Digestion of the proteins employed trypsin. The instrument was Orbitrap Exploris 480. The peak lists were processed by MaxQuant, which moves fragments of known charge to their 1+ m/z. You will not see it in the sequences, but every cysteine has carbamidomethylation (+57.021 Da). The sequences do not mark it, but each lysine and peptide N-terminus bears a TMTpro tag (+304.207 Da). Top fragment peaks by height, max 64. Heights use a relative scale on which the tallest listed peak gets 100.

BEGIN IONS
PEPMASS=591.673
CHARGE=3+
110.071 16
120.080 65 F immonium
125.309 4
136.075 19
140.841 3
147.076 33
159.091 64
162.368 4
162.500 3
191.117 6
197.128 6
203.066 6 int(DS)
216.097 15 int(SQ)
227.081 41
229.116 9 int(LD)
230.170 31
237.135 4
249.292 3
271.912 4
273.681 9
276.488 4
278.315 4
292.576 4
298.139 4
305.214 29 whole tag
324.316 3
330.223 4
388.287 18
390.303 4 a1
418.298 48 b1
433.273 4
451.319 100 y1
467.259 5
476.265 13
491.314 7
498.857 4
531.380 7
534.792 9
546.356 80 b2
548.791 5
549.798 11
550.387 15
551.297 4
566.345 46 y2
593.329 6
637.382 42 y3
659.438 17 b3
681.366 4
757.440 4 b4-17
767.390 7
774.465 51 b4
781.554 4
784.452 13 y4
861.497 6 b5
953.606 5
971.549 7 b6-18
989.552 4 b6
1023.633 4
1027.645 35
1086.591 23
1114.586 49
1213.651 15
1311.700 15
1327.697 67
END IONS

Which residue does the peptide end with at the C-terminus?
Lysine, K.

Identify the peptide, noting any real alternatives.
1. LQLDSQFADK [99%]

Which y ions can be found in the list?
y1, y2, y3 and y4.

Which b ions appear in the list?
b1, b2, b3, b4, b5 and b6.

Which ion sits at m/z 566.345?
At m/z 566.345 the ion is y2, which denotes the last 2 residues (DK), charge 1+.